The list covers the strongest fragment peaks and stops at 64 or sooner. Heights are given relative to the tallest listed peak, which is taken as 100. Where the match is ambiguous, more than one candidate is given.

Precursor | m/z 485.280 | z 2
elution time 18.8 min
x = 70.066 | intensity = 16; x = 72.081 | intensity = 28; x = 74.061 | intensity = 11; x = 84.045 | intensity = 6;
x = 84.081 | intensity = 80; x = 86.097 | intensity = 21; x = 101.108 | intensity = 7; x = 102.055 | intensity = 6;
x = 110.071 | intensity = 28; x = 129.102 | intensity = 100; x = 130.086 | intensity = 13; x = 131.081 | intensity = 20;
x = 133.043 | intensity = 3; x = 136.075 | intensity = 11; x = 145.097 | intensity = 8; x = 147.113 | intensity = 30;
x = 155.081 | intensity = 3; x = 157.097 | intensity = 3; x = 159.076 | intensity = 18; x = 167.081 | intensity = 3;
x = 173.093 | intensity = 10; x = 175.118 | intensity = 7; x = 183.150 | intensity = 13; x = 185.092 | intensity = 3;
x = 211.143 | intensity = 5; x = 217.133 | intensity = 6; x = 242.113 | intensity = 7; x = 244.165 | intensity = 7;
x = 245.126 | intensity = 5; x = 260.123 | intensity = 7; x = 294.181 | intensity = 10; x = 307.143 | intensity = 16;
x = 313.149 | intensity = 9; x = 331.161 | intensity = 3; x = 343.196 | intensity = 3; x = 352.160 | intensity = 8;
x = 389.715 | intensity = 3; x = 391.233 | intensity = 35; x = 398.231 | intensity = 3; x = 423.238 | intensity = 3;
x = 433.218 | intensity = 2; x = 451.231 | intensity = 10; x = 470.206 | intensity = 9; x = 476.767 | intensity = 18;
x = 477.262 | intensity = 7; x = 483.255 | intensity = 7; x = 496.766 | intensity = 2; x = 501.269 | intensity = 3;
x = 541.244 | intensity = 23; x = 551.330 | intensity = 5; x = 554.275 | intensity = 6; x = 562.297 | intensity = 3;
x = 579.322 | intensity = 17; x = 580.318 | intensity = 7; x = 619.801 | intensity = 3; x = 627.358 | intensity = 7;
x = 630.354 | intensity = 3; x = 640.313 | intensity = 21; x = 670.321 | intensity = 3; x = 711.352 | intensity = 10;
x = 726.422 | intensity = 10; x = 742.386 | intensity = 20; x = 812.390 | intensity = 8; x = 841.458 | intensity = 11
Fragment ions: imm P 70.07, imm V 72.08, imm K-NH3 84.08, a1+ 101.11, imm H 110.07, y1-H2O+ 129.10, y1-NH3+ 130.09, y1+ 147.11, b2-NH3+ 211.14, y2+ 294.18, b3+ 343.20, internal-DVH 352.16, y3+ 391.23, internal-VDVH 451.23, parent-NH3++ 476.77, a5+ 551.33, b5-NH3+ 562.30, b5+ 579.32, y5+ 627.36, y6+ 742.39, y7+ 841.46
ID: KVDVHPFK - 0.99
Matched intensity: 57%
Cleavages seen: 6 of 7
Species: Nasonia vitripennis
Measured neutral mass: 968.545 Da

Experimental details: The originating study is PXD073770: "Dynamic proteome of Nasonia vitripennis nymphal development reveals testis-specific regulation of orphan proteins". Sample organism: Nasonia vitripennis. For digestion, trypsin was used. Which instrument? Q Exactive HF.